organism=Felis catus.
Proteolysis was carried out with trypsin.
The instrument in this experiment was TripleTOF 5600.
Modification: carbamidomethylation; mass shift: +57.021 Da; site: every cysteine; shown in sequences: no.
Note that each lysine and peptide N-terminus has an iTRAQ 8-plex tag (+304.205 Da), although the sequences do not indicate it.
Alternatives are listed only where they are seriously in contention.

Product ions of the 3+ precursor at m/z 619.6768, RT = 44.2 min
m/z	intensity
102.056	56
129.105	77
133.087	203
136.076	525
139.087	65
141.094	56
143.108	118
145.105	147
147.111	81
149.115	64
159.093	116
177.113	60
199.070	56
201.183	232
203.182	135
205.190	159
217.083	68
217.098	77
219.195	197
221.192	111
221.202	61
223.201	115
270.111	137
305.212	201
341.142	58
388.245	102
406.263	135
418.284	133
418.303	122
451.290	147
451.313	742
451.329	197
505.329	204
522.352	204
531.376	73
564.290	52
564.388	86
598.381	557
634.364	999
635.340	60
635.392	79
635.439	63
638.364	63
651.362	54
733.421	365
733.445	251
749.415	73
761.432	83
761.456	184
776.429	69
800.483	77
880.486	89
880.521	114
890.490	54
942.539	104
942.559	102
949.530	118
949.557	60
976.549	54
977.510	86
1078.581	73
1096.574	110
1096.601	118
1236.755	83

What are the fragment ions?
451.31 → y1
598.38 → y2
761.46 → y3
890.49 → y4
977.51 → y5
406.26 → b1
505.33 → b2
634.36 → b3
733.45 → b4
880.52 → b5
1096.57 → b7
949.53 → b6-H2O
1078.58 → b7-H2O
199.07 → int SE-H2O
217.08 → int SE
102.06 → Imm-E
136.08 → Imm-Y
305.21 → intact tag

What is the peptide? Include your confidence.
TVEVFSEYFK - 99%

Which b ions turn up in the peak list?
b1, b2, b3, b4, b5 and b7.

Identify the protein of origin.
AP complex mu/sigma subunit domain-containing protein (AP1M2, A0ABI8AK83), residues 87 to 96.

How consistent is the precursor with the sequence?
The mass error is -5.1 ppm, as the calculated m/z is 619.6800.